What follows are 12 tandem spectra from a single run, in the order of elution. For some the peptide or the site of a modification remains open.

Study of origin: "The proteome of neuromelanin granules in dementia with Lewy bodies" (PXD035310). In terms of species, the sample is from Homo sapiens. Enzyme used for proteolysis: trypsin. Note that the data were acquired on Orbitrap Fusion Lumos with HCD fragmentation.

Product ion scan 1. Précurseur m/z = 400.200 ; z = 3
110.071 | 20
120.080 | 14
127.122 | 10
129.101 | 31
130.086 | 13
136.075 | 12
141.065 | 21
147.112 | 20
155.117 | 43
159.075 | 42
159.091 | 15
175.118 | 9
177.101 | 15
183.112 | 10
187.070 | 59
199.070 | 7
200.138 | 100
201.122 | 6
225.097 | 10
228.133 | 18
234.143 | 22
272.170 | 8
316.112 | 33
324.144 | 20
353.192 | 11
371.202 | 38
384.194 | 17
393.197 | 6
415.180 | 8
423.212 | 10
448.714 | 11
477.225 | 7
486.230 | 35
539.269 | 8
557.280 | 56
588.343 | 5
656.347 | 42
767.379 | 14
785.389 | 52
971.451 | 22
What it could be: {"(cam)-AVGEEVWHSK": "70%"}
Explained peaks: H immonium 110.07 | y1-18 129.10 | y1-17 130.09 | y1 147.11 | int GE-28 159.08 | W immonium 159.09 | y3-18^2 177.10 | int GE 187.07 | a2 200.14 | int HS 225.10 | b2 228.13 | y2 234.14 | int GEE 316.11 | int WH 324.14 | y3-18 353.19 | y3 371.20 | y6-18^2 384.19 | y6^2 393.20 | int VGEE 415.18 | int VWH 423.21 | y7-18^2 448.71 | y8-18^2 477.23 | y8^2 486.23 | y4-18 539.27 | y4 557.28 | y5 656.35 | y6-18 767.38 | y6 785.39 | y8 971.45

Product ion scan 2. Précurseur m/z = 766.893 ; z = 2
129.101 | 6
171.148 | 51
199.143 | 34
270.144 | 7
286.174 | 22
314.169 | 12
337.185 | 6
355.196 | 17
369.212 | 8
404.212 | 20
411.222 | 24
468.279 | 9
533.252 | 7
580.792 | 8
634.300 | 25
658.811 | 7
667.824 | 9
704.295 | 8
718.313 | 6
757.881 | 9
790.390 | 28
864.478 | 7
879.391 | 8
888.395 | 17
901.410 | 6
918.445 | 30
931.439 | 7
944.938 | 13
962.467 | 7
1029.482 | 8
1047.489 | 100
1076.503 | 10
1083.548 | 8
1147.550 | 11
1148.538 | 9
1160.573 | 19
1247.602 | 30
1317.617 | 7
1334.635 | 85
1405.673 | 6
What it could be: {"VVSSIEQK(fo)TEGAEK": "90%"}
Monoisotopic mass: 1531.7730 Da | Share of listed intensity explained: 74%
Explained peaks: y1-18 129.10 | a2 171.15 | b2 199.14 | b3 286.17 | b4-18 355.20 | y4 404.21 | b5-18 468.28 | y5 533.25 | y10^2 580.79 | y6 634.30 | y12-18^2 658.81 | y12^2 667.82 | parent-18^2 757.88 | y7 790.39 | y8 918.45 | y9-18 1029.48 | y9 1047.49 | y10 1160.57 | y11 1247.60 | y12-17 1317.62 | y12 1334.64

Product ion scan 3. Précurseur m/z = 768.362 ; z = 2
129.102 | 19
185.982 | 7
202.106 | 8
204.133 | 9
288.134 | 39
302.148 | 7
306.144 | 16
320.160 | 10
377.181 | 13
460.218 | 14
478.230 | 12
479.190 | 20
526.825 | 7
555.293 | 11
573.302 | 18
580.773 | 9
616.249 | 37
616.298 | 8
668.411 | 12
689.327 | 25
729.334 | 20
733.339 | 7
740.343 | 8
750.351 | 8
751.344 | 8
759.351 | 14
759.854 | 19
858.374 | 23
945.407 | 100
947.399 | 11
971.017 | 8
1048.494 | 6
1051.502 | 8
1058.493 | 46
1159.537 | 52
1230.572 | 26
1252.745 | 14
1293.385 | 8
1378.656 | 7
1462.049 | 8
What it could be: {"GTFATLSELHC(cam)D(cam)K": "65%", "GTFATLSELHC(cam)DK(cam)": "5%"}
The doubt is over which residue is modified.
Explained peaks (best match): y1-18 129.10 | b3-18 288.13 | int TFA-18 302.15 | b3 306.14 | int TFA 320.16 | b4 377.18 | b5-18 460.22 | b5 478.23 | y3 479.19 | b6-18 573.30 | y4 616.25 | y11^2 689.33 | y5 729.33 | parent-18^2 759.35 | parent-18^2 13C 759.85 | y6 858.37 | y7 945.41 | y8 1058.49 | y9 1159.54 | y10 1230.57

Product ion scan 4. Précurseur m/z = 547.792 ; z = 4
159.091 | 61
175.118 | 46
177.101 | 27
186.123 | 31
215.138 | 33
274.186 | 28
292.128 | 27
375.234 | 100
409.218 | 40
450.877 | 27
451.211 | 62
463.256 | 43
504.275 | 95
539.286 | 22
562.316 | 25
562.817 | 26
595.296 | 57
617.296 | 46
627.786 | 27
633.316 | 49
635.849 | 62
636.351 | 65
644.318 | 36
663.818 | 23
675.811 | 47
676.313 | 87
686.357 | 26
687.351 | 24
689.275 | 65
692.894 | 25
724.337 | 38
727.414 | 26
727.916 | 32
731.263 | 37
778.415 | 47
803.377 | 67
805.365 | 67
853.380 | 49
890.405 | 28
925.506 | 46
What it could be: {"(cam)-NLKPIKPM(ox)QFLGDEETVR": "35%"}
Explained peaks: y1 175.12 | y2 274.19 | y3 375.23 | y8-17^2 451.21 | y4 504.28 | b9^2 562.32 | b9^2 13C 562.82 | y5 633.32 | b10^2 635.85 | b10^2 13C 636.35 | b13^2 778.42 | y7 805.37

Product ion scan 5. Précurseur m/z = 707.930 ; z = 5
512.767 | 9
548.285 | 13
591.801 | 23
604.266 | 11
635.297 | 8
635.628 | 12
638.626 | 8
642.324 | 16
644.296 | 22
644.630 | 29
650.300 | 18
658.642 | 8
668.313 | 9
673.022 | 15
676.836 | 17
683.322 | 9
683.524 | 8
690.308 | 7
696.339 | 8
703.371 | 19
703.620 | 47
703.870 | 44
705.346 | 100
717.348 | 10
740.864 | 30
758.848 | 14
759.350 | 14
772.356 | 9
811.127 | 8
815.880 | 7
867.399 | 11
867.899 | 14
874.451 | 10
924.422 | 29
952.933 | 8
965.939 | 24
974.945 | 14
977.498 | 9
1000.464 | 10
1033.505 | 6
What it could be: unknown

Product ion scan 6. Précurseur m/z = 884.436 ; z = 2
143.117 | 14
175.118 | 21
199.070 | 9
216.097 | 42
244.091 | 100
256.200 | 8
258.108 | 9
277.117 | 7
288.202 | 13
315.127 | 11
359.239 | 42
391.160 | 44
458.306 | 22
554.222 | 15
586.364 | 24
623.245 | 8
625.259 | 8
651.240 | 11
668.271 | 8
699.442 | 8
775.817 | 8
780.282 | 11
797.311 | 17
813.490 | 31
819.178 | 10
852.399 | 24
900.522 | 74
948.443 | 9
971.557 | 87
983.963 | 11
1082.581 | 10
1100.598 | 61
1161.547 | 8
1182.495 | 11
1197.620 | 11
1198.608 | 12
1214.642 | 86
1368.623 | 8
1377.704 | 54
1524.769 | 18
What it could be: {"(cam)-GEFYNEASNLQVAIR": "70%", "GE(cam)FYNEASNLQVAIR": "5%"}
The doubt is over which residue is modified.
Explained peaks (best match): y1 175.12 | a2 216.10 | b2 244.09 | int EF 277.12 | y2 288.20 | int NEA 315.13 | y3 359.24 | b3 391.16 | y4 458.31 | b4 554.22 | y5 586.36 | b5-17 651.24 | y6 699.44 | b6-17 780.28 | b6 797.31 | y7 813.49 | y8 900.52 | y9 971.56 | y10-18 1082.58 | y10 1100.60 | b10 1182.50 | y11-17 1197.62 | y11 1214.64 | y12 1377.70 | y13 1524.77

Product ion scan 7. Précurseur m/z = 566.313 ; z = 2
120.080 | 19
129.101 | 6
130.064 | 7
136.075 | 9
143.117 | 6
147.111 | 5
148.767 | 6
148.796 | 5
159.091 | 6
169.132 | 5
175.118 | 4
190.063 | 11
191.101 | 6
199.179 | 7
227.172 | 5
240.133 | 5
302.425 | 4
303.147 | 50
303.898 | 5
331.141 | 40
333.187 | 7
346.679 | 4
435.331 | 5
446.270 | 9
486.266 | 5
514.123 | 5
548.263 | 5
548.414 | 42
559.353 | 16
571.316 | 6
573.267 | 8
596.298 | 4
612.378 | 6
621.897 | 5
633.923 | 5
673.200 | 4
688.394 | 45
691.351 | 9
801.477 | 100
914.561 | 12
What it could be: {"GC(cam)LIEILASR": "99%"}
Monoisotopic mass: 1130.6118 Da | Share of listed intensity explained: 62%
Explained peaks: y1 175.12 | a2 190.06 | int LI-28 199.18 | int LI 227.17 | a3 303.15 | b3 331.14 | y3 333.19 | y4 446.27 | y5 559.35 | b5 573.27 | y6 688.39 | y7 801.48 | y8 914.56

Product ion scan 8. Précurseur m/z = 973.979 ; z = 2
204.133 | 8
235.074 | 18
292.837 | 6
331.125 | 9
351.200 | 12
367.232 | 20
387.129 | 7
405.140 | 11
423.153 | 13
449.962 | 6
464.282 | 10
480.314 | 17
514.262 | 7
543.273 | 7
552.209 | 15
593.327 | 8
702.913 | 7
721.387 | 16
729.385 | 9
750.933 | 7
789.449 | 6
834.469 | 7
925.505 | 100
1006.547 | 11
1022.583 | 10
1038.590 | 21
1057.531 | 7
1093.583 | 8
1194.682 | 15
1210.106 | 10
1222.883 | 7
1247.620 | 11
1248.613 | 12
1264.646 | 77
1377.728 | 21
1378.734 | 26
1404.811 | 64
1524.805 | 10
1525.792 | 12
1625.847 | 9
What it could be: no confident match

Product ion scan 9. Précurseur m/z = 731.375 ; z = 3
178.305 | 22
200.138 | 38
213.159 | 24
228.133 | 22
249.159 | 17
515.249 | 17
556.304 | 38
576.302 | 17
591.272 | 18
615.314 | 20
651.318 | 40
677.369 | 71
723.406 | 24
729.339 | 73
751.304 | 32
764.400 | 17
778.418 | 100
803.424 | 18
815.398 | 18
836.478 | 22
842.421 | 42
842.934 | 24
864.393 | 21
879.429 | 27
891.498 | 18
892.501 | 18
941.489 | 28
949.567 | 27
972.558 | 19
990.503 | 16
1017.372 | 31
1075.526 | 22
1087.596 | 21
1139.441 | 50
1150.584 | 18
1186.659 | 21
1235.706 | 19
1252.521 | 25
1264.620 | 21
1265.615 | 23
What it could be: {"(cam)-GITNLC(cam)VIGGDGSLTGANIFR": "25%", "(cam)-GITNLC(cam)VIGGDGSLTGANLFR": "10%"}
Mass alone cannot separate the I and L versions.
Explained peaks (best match): a2 200.14 | b2 228.13 | b5 556.30 | y6 677.37 | y7 778.42 | b7 815.40 | y8 891.50 | y8 13C 892.50 | y11 1150.58 | y13 1264.62 | y13 13C 1265.62

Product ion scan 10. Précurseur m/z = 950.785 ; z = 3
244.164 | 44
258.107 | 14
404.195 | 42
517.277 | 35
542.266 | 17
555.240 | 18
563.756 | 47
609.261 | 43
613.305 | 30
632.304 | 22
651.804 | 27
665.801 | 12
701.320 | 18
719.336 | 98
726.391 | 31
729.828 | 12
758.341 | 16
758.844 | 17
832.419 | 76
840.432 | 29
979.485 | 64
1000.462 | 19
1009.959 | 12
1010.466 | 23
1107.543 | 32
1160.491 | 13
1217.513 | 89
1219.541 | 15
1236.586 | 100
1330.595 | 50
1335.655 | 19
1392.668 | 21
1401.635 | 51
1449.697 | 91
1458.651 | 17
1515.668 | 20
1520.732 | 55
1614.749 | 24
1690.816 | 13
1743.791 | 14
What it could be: {"AIH(cam)YALNC(cam)C(cam)GLAGGVEQFISDIC(cam)PK": "55%"}
Explained peaks: y2 244.16 | int EQ 258.11 | y3 404.20 | y4 517.28 | b4 542.27 | b10^2 609.26 | b5 613.31 | y5 632.30 | b11^2 665.80 | b12^2 701.32 | y6 719.34 | b6 726.39 | b13^2 729.83 | b14^2 758.34 | b14^2 13C 758.84 | y7 832.42 | b7 840.43 | y8 979.49 | b8 1000.46 | b18^2 1009.96 | b18^2 13C 1010.47 | y9 1107.54 | b9 1160.49 | b10 1217.51 | y10 1236.59 | b11 1330.60 | y11 1335.66 | y12 1392.67 | b12 1401.64 | y13 1449.70 | b13 1458.65 | b14 1515.67 | y14 1520.73 | b15 1614.75 | b16 1743.79

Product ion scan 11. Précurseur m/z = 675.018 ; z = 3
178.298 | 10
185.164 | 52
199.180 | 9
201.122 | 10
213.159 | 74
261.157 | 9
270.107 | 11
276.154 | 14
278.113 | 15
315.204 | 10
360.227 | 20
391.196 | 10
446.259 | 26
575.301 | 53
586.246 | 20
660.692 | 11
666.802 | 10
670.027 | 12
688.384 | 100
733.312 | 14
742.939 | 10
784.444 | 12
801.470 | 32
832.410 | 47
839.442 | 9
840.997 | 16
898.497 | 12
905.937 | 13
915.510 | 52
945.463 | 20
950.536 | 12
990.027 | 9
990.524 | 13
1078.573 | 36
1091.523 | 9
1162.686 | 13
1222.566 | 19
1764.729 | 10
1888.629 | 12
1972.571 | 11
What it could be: {"VLFPGN(deam)STQYNILEGLEK": "80%", "VLFPGNSTQ(deam)YNILEGLEK": "10%"}
The doubt is over which residue is modified.
Explained peaks (best match): a2 185.16 | b2 213.16 | int LF 261.16 | int PGN(deam) 270.11 | y2 276.15 | int YN 278.11 | b3 360.23 | int YNI 391.20 | y4 446.26 | y5 575.30 | int PGN(deam)STQ 586.25 | y6 688.38 | y7-17 784.44 | y7 801.47 | y15^2 832.41 | y16^2 905.94 | y8 915.51 | b9 945.46 | y9 1078.57 | b11 1222.57

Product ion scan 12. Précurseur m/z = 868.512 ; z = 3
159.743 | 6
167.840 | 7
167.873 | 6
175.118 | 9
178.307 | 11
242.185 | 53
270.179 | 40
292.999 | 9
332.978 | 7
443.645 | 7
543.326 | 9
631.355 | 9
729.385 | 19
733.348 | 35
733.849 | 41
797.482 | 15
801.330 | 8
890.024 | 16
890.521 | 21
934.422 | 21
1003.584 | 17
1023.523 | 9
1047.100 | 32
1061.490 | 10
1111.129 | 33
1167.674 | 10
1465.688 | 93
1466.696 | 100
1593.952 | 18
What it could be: {"VAVLGASGGIGQPLSLLLK(cam)NSPLVSR": "35%"}
Explained peaks: y1 175.12 | a3 242.19 | b3 270.18 | y14^2 797.48 | y16^2 890.02 | y16^2 13C 890.52 | y19^2 1003.58 | y20^2 1047.10 | y22^2 1111.13 | y23^2 1167.67 | y14 1593.95